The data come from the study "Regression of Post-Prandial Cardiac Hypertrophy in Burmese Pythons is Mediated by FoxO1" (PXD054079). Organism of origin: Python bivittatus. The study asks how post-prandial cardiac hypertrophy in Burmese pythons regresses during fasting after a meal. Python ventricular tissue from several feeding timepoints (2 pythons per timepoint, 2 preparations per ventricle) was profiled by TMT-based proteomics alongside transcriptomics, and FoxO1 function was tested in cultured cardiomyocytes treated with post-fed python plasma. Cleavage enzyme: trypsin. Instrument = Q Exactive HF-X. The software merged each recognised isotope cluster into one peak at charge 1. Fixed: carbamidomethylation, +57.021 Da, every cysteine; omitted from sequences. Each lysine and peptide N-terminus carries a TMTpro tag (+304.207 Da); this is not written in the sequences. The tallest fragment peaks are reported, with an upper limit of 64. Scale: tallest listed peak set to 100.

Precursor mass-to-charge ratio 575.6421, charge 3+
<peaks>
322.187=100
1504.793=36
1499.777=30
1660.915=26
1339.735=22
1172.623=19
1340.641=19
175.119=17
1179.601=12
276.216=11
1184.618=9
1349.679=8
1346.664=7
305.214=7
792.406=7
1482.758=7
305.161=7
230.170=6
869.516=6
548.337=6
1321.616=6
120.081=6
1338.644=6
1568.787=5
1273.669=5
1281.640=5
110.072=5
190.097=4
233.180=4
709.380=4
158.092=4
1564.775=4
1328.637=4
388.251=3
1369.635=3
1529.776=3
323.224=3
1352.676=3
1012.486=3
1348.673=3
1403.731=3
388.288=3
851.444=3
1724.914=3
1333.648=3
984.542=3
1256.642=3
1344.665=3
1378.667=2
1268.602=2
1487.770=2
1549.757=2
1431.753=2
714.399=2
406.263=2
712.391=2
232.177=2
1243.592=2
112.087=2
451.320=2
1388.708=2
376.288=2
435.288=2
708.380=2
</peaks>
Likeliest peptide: M(+15.99)TSTDKDFR - confident, 99%
Modifications: oxidation on M1
Formula: C61[13C]14H123N15[15N]4O24S
Cleavages seen: 6 of 8
Species: Python bivittatus
Matched peaks: 112.087 imm. R-NH3, 120.081 imm. F, 158.092 y1-NH3+, 175.119 y1+, 305.161 y2-NH3+, 305.214 whole tag, 322.187 y2+, 792.406 b5-CH4SO+, 869.516 y4+, 984.542 y5+, 1172.623 y7+, 1256.642 y8-NH3+, 1273.669 y8+, 1339.735 b7-CH4SO+, 1403.731 b7+, 1724.914 prec+